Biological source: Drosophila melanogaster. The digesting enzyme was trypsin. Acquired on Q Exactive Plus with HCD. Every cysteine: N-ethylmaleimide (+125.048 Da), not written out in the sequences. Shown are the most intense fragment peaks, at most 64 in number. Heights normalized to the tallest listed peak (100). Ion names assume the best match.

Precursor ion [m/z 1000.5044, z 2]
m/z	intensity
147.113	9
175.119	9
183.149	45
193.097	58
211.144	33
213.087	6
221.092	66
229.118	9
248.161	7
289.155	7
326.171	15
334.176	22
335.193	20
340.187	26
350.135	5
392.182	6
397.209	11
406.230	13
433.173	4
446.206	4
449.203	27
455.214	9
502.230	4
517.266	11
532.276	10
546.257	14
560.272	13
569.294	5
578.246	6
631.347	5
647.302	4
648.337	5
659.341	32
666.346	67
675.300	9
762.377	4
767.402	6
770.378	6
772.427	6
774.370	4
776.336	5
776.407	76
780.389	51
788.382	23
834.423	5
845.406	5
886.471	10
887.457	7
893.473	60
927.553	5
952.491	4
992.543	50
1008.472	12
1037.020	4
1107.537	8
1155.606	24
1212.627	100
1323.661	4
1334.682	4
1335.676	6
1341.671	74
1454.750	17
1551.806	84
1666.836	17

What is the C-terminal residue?
Lysine [K].

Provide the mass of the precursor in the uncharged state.
Neutral mass = 2 × (m/z − 1.00728) = 1998.994 Da.

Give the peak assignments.
147.113,y1 +K
248.161,y2 +T
335.193,y3 +S
406.230,y4 +A
569.294,y5 +Y
666.346,y6 +P
780.389,y7 +N
893.473,y8 +I
992.543,y9 +V
1155.606,y10 +Y
1212.627,y11 +G
1341.671,y12 +E
1454.750,y13 +I
1551.806,y14 +P
776.407,y14 2+
1666.836,y15 +D
221.092,b2 +GY
334.176,b3 +L
449.203,b4 +D
546.257,b5 +P
659.341,b6 +I
788.382,b7 +E
845.406,b8 +G
1008.472,b9 +Y
1107.537,b10 +V
648.337,y6-H2O
762.377,y7-H2O
1323.661,y12-H2O
767.402,y14-H2O 2+
770.378,b7-H2O
193.097,a2
631.347,a6
183.149,int(PI-CO)
211.144,int(PI)
213.087,int(DP)
229.118,int(LD)
326.171,int(LDP)
340.187,int(PIE)
350.135,int(EGY)
392.182,int(YLD)
397.209,int(PIEG)
446.206,int(NPYA)
455.214,int(DPIE)
560.272,int(PIEGY)

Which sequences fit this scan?
GYLDPIEGYVINPYASTK
Assignment confidence: 0.99

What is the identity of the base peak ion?
The m/z 1212.627 peak is y11, meaning the last 11 residues (GYVINPYASTK), charge 1+.

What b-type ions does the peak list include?
b2, b3, b4, b5, b6, b7, b8, b9 and b10.

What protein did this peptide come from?
Short stop, isoform H (shot, A1Z9J3), residues 4082 to 4099.

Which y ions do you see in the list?
y1, y2, y3, y4, y5, y6, y7, y8, y9, y10, y11, y12, y13, y14 and y15.